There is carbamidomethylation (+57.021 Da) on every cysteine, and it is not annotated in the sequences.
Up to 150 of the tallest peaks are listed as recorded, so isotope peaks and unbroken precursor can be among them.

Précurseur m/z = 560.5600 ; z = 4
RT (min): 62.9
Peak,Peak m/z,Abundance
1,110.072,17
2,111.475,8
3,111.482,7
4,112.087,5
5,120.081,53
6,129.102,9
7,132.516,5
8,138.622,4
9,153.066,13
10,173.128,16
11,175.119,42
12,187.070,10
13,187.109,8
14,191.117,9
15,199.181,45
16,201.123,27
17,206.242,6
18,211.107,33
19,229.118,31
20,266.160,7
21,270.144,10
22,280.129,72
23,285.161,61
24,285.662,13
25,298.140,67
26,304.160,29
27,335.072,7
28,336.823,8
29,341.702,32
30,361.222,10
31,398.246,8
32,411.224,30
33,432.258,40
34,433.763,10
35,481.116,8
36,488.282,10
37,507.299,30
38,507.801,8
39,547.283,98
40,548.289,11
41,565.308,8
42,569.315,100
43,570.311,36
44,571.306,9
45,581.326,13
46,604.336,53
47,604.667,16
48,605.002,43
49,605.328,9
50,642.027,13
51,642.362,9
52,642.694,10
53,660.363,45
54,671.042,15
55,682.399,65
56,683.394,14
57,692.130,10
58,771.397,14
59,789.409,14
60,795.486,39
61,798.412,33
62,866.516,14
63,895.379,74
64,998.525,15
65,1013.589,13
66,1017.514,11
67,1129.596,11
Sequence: [Acetyl]-VTSIADRLNVDFALIHKER [fairly confident]
PTMs: acetylation on the N-terminus
Chemical formula: C99H163N29O30
Theoretical neutral mass: 2238.2121 Da
Share of listed intensity explained: 36%
Backbone bonds with an ion: 8 of 18
Measured neutral mass: 2238.211 Da
Annotated peaks: Imm-H at 110.072; Imm-R-NH3 at 112.087; Imm-F at 120.081; y1 at 175.119; y4 2+ at 285.161; y4 2+ 13C at 285.662; y2 at 304.160; y5 2+ at 341.702; y6 2+ at 398.246; y3 at 432.258; y7 2+ at 433.763; y8 2+ at 507.299; y8 2+ 13C at 507.801; y4 at 569.315; y5 at 682.399; y6 at 795.486; y7 at 866.516; y8 at 1013.589

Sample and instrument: This sample is of Homo sapiens origin. Digested with trypsin. Which fragmentation method? HCD.